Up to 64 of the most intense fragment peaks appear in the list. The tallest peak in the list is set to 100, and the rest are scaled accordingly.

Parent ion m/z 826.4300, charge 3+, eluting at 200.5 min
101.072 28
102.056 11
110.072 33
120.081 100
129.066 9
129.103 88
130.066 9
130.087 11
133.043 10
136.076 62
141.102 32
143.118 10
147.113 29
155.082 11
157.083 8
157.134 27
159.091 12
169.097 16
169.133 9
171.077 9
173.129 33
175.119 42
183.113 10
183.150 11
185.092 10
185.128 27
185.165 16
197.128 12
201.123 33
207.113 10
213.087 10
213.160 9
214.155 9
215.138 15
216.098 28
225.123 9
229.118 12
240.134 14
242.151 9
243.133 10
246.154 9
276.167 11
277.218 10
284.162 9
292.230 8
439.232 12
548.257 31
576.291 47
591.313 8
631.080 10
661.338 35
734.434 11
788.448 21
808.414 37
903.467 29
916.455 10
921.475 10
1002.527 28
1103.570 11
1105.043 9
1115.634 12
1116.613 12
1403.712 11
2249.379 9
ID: LSTN(+0.98)VC(+57.02)TLALNSSLVDLVHYTR
Match probability: 70%
Close rivals: LSTNVC(+57.02)TLALN(+0.98)SSLVDLVHYTR, probability 10%; LSTNVC(+57.02)TLALNSSLVDLVHYTR via the M+1 peak, probability 5%
Measured neutral mass: 2476.268 Da
Identified fragments, taking the likeliest candidate:
- 136.08: imm. Y
- 576.29: y(4)
- 175.12: y(1)
- 201.12: b(2)
- 110.07: imm. H
- 173.13: a(2)
- 903.47: y(7)
- 1002.53: y(8)
- 788.45: y(6)
- 1115.63: y(9)
- 439.23: y(3)
- 276.17: y(2)
- 1403.71: y(12)
- 133.04: imm. C(cam)
- 183.11: b(2)-H2O
- 284.16: b(3)-H2O

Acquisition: Species: Homo sapiens. The sample: material: peripheral blood mononuclear cells; treatment: inflammatory stimulation plus dexamethasone; extract: nuclear proteins; method: Q Exactive LC-MS/MS. The proteins were cleaved with trypsin. Precursor fragmentation: HCD.